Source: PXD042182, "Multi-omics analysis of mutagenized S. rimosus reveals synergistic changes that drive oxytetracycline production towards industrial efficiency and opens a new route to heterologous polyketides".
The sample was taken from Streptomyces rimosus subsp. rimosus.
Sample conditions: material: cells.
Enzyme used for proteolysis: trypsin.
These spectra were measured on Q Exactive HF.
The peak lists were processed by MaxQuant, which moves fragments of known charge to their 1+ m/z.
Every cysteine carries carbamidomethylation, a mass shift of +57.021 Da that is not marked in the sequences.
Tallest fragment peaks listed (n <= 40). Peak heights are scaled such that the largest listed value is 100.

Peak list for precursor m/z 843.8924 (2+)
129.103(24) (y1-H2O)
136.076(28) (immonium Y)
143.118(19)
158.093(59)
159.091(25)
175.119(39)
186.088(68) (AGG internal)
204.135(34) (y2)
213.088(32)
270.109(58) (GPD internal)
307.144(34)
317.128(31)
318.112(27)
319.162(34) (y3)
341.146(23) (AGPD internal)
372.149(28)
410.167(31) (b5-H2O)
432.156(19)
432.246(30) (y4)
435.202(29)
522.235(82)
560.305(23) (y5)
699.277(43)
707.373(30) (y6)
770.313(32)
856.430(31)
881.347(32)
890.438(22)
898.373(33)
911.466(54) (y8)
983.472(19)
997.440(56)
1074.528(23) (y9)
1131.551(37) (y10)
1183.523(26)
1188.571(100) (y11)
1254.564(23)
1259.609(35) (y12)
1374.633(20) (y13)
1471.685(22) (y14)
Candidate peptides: {"SAGPDAGGYGFFQLDGK": "almost certain, 99%"}
Chemical formula: C76H107N19O25 | Monoisotopic mass: 1685.7686 Da | Cleavages seen: 12 of 16 | Taxon: Streptomyces rimosus